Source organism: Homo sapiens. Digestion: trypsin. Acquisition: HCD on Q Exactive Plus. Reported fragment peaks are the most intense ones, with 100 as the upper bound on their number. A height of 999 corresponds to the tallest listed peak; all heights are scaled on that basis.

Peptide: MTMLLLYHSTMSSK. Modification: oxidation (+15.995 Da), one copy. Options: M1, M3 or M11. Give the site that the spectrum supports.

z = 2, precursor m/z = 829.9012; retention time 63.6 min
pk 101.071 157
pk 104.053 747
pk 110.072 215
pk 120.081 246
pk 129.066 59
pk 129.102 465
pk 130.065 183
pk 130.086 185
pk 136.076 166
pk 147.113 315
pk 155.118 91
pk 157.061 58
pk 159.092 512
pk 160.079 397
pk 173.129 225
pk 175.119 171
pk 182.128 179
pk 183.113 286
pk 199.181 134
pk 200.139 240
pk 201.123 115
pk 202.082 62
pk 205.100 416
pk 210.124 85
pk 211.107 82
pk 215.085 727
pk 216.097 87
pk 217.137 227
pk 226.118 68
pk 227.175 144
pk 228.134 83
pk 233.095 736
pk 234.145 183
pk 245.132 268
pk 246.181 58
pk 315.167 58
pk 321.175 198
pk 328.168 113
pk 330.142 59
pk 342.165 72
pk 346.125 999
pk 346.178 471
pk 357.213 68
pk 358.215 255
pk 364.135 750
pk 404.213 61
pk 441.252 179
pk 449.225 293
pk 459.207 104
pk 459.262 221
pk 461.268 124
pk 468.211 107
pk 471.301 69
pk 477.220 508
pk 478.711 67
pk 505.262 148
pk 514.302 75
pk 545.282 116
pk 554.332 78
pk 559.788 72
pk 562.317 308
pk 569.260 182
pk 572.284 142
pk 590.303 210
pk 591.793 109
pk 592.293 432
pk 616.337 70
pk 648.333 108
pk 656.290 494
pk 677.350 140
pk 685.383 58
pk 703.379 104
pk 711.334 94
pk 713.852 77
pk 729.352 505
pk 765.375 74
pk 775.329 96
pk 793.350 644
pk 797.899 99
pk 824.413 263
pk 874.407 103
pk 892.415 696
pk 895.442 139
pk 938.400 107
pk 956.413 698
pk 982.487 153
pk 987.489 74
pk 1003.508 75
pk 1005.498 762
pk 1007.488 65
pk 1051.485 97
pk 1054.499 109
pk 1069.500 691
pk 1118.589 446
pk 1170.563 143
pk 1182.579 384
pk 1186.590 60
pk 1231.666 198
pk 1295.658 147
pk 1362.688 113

Ion(s) b3+ at 364.135, y8+ at 956.413 and y9+ at 1069.500: match for M11, no match for M3. Placement on M11 fits b2+ at 233.095, b3+ at 364.135 and y8+ at 956.413; placement on M1 does not. The modification is assigned to M11: MTMLLLYHSTM[+15.9949]SSK.

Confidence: 99%
Annotation:
147.113	y1+
234.145	y2+
321.175	y3+
468.211	y4+
569.260	y5+
656.290	y6+
793.350	y7+
956.413	y8+
478.711	y8++
1069.500	y9+
1182.579	y10+
591.793	y10++
1295.658	y11+
648.333	y11++
713.852	y12++
233.095	b2+
364.135	b3+
477.220	b4+
590.303	b5+
703.379	b6+
1003.508	b8+
129.102	y1-H2O+
130.086	y1-NH3+
404.213	y4-CH4SO+
505.262	y5-CH4SO+
592.293	y6-CH4SO+
729.352	y7-CH4SO+
892.415	y8-CH4SO+
938.400	y8-H2O+
1005.498	y9-CH4SO+
1051.485	y9-H2O+
1118.589	y10-CH4SO+
1231.666	y11-CH4SO+
616.337	y11-CH4SO++
215.085	b2-H2O+
346.125	b3-H2O+
459.207	b4-H2O+
205.100	a2+
449.225	a4+
797.899	parent-CH4SO++
199.181	internal-LL-CO
217.137	internal-ML-CO
227.175	internal-LL
245.132	internal-ML
328.168	internal-TML-H2O
346.178	internal-TML
358.215	internal-MLL
459.262	internal-TMLL
471.301	internal-MLLL
104.053	imm M
110.072	imm H
136.076	imm Y